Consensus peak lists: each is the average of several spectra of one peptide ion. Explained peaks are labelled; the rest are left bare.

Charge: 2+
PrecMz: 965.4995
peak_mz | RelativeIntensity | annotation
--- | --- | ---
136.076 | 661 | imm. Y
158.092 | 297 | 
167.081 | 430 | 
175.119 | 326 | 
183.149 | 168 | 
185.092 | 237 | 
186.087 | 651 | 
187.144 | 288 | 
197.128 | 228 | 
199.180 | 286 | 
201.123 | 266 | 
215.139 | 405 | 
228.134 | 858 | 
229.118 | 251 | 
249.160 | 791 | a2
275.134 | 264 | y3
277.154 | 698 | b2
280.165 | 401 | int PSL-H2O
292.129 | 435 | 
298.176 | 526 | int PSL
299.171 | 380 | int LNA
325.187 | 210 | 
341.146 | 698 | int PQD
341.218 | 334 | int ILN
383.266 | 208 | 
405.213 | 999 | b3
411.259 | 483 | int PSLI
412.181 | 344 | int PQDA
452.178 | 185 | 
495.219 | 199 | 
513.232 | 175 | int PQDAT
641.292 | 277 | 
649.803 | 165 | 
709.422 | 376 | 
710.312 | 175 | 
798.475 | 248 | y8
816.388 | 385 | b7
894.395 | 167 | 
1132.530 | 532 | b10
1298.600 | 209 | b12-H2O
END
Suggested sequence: LYQPQDATTNPSLILNAA
How sure: good
Mods: none | Formula: C85H136N22O29 | Protein's organism: Escherichia coli | Stretches of unproven order: L1-Y2, P4-A7, T8-N10, P11-L15, N16-A18

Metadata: Source species: Escherichia coli. Fragmentation was carried out by HCD.